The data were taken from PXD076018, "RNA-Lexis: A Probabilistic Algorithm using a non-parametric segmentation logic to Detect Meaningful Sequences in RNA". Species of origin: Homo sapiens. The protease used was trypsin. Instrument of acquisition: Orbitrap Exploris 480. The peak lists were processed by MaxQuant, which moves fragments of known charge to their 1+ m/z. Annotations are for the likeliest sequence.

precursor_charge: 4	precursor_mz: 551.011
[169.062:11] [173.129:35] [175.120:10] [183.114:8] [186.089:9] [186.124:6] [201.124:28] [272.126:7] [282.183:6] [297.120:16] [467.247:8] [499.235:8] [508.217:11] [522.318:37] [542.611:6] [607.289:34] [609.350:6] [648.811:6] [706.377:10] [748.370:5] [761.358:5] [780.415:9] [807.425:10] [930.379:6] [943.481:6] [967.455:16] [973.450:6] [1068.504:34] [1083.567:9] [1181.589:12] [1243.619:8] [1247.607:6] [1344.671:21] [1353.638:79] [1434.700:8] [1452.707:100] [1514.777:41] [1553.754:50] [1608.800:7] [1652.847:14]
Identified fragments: y1+ (175.12), y4+ (522.32), y5+ (609.35), y7+ (780.42), y8+ (943.48), y10+ (1243.62), y11+ (1344.67), y13+ (1514.78), b2-H2O+ (169.06), b3-H2O+ (297.12)
Best hit: EGQEDQGLTK[+57.0215]DYGNSPLHR
Chance of being right: 0.30
Could also be: EGQEDQGLTKD[+57.0215]YGNSPLHR (confidence 0.05); something else (confidence 0.65)
Measured neutral mass: 2200.015 Da